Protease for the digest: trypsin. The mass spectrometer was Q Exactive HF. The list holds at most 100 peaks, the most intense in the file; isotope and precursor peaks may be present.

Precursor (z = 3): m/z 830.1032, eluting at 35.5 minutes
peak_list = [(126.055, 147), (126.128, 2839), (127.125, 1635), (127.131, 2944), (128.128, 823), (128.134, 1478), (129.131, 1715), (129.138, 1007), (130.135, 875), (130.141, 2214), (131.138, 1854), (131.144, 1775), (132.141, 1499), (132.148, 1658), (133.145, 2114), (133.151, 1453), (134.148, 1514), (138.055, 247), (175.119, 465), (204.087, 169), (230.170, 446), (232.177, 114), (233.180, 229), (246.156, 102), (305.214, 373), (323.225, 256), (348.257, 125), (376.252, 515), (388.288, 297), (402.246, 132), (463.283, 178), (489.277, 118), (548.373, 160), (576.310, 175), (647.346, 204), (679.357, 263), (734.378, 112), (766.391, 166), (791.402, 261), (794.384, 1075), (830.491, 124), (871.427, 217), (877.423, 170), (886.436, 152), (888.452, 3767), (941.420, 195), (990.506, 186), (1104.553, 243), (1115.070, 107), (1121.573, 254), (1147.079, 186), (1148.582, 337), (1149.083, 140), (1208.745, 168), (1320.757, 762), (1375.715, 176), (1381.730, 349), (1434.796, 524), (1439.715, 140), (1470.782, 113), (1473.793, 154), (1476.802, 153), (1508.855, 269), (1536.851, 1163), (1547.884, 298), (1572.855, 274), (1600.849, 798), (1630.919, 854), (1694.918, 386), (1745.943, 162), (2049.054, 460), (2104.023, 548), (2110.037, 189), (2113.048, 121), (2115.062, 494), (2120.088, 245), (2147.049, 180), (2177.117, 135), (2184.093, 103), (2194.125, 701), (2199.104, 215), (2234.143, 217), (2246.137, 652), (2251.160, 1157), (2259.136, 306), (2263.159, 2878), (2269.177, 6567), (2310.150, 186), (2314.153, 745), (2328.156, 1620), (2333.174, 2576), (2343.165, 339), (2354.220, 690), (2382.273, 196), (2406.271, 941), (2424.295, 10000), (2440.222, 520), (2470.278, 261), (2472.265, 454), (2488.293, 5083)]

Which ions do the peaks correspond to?
175.12: y(1) +R, 246.16: y(2) +A, 402.25: y(4) +GV, 489.28: y(5) +S, 576.31: y(6) +S, 647.35: y(7) +A, 734.38: y(8) +S, 791.40: y(9) +G, 888.45: y(10) +P, 1320.76: y(11) +K[TMTpro], 1434.80: y(12) +N, 1547.88: y(13) +L, 1694.92: y(14) +M[Oxidation], 2113.05: y(18), 376.25: b(1) +[TMTpro]-A, 463.28: b(2) +S, 679.36: b(4) +SE, 794.38: b(5) +D, 941.42: b(6) +M[Oxidation], 1600.85: b(9) +LNK[TMTpro], 871.43: y(10)-NH3, 1630.92: y(14)-CH4SO, 1745.94: y(15)-CH4SO, 2049.05: y(18)-CH4SO, 877.42: b(6)-CH4SO, 990.51: b(7)-CH4SO, 1104.55: b(8)-CH4SO, 1536.85: b(9)-CH4SO, 1148.58: b(18)-H2O(2+), 348.26: a(1), 766.39: a(5), 1572.86: a(9), 2488.29: precursor, 305.21: whole tag, 126.13: reporter, 127.13: reporter, 127.13: reporter, 128.13: reporter, 128.13: reporter, 129.13: reporter, 129.14: reporter, 130.14: reporter, 130.14: reporter, 131.14: reporter, 131.14: reporter, 132.14: reporter, 132.15: reporter, 133.15: reporter, 133.15: reporter, 134.15: reporter, 1149.08: b(18)-H2O(2+) iso1

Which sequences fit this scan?
[TMTpro]-ASSEDM[Oxidation]LNK[TMTpro]PGSASSGVAR
Est. probability: 99%